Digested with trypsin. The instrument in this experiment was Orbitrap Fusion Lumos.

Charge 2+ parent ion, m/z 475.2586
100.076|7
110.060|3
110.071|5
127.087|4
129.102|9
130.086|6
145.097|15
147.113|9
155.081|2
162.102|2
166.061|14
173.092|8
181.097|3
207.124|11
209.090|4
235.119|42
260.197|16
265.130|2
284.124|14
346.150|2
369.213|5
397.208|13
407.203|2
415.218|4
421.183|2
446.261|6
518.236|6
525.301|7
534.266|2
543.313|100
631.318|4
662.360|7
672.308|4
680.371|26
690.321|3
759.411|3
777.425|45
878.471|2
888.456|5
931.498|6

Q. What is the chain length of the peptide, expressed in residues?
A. Number of residues: 9.

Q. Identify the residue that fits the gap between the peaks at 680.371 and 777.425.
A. The match is proline (P): gap 97.054, residue mass 97.053.

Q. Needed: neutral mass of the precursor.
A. Using (m/z − 1.00728) × 2, the mass is 948.503 Da.

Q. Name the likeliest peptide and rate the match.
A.
#1 ATPHPGELK, probability 0.99

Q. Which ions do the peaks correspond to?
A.
Imm-H: 110.071
y1-H2O: 129.102
y1-NH3: 130.086
a2: 145.097
y1: 147.113
b2-H2O: 155.081
b2: 173.092
int. PH-CO: 207.124
int. PH: 235.119
y2: 260.197
int. PGE: 284.124
int. PGEL: 397.208
b4: 407.203
int. HPGE: 421.183
y4: 446.261
int. PHPGE: 518.236
y5-H2O: 525.301
y5: 543.313
int. PHPGEL: 631.318
y6-H2O: 662.360
b7-H2O: 672.308
y6: 680.371
b7: 690.321
y7-H2O: 759.411
y7: 777.425
y8: 878.471

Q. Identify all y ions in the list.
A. y1, y2, y4, y5, y6, y7 and y8.

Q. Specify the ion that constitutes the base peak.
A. mz=543.313; ion=y5; description=the last 5 residues (PGELK), charge 1+